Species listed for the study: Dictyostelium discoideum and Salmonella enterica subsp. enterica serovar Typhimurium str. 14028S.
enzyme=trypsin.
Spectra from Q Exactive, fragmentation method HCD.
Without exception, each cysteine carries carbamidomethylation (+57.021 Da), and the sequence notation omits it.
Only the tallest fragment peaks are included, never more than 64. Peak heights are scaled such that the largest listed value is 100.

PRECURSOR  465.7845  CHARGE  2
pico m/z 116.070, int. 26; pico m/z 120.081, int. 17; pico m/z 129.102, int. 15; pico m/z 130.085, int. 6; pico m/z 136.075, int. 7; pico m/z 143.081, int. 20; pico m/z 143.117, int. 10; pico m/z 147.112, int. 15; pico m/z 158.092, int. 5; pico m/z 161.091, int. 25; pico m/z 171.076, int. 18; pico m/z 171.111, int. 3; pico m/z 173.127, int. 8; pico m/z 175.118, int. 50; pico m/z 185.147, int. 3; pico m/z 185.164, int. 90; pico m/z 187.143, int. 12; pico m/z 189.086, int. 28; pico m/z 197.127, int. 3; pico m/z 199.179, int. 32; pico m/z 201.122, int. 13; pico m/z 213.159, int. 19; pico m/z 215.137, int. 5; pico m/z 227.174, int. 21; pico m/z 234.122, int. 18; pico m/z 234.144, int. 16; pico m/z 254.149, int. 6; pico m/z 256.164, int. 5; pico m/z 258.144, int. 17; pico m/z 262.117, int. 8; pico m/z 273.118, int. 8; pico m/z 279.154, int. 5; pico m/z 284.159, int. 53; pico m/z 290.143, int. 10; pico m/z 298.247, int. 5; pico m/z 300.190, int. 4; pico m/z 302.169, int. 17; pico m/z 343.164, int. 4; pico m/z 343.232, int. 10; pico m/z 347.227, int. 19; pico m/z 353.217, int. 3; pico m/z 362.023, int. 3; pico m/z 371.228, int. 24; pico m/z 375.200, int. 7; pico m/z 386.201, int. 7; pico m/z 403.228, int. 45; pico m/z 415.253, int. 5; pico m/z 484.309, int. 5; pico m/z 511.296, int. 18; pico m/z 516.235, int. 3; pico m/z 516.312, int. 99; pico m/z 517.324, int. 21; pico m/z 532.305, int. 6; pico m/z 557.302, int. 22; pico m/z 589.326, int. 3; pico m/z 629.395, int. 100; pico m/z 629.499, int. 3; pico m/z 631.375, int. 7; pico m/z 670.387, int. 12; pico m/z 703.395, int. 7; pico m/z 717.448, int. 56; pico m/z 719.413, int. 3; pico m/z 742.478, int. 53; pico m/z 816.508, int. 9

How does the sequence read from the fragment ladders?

The precursor has m/z 465.7845 and charge 2+, which gives a neutral mass of 929.554 Da.

We read the y series from the C-terminus, starting from water plus a proton (19.018):
y1 175.118: +156.100 = R
y2 290.143: +115.025 = D
y3 403.228: +113.085 = L/I
y4 516.312: +113.084 = L/I
y5 629.395: +113.083 = L/I
y6 742.478: +113.083 = L/I
MH+ minus the last y ion: 188.08 = a gap that could be S + T

b series | from N-terminus | start H+ (1.007):
b2 189.086: +188.079 = a gap that could be G + M, or S + T
b3 302.169: +113.083 = L/I
b4 415.253: +113.084 = L/I

What the steps support is <188.079>LLLLDR; they leave the rest open. Each L may be isoleucine.

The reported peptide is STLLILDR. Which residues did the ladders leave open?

- ST: calculated 188.080, observed 188.079
Calculated mass 929.555 Da; observed 929.554 Da.

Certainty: 99%
Ions assigned: 158.09 y1-NH3, 161.09 a2, 171.08 b2-H2O, 175.12 y1, 187.14 TL-CO internal, 189.09 b2, 197.13 TL-H2O internal, 199.18 LL-CO internal, 215.14 TL internal, 227.17 LL internal, 273.12 y2-NH3, 284.16 b3-H2O, 290.14 y2, 302.17 b3, 386.20 y3-NH3, 403.23 y3, 415.25 b4, 516.31 y4, 629.40 y5, 742.48 y6